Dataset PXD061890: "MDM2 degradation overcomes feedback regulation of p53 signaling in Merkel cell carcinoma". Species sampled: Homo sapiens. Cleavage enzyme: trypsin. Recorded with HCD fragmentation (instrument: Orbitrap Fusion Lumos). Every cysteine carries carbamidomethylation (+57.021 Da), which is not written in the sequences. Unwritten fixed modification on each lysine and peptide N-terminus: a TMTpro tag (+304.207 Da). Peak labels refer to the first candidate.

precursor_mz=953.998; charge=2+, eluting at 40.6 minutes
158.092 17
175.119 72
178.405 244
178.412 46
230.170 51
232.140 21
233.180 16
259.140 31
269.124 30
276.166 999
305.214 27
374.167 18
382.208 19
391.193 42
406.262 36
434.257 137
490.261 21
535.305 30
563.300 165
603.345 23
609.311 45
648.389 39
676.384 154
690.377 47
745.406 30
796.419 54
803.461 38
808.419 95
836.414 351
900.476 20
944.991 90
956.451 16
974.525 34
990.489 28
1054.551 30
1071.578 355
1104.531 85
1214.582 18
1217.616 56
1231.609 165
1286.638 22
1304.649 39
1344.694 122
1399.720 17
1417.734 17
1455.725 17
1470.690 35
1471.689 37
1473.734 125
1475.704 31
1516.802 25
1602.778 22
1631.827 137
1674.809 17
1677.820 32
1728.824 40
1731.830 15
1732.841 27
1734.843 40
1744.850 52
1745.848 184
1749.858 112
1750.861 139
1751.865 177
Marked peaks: 276.166 y2, 1071.578 y10, 836.414 b4, 563.300 b2, 1231.609 y11, 676.384 b3, 1631.827 b12, 434.257 b1, 1473.734 y13, 1344.694 y12, 808.419 a4, 944.991 p-H2O++, 1104.531 b7, 175.119 y1, 1217.616 b8, 690.377 y6, 391.193 y3, 1304.649 b9, 648.389 a3, 803.461 y7, 406.262 a1, 974.525 y9, 259.140 y2-NH3, 269.124 PGN internal, 535.305 a2, 1054.551 y10-NH3, 990.489 b6, 305.214 whole tag, 1516.802 b11, 603.345 y5, 1286.638 b9-H2O, 490.261 y4, 900.476 y8-NH3, 382.208 PGNL internal, 374.167 y3-NH3, 1214.582 y11-NH3, 1455.725 y13-H2O, 1417.734 b10, 158.092 y1-NH3, 1399.720 b10-H2O
Proposed peptide: EELCPGNLSLVDTR, firm
Modified residues: only the fixed ones | Molecular formula: C74[13C]7H136N20[15N]2O28S | Calculated mass: 1905.9791 Da | Share of listed intensity explained: 72% | Bond coverage: 13 of 13 | Neutral mass: 1905.981 Da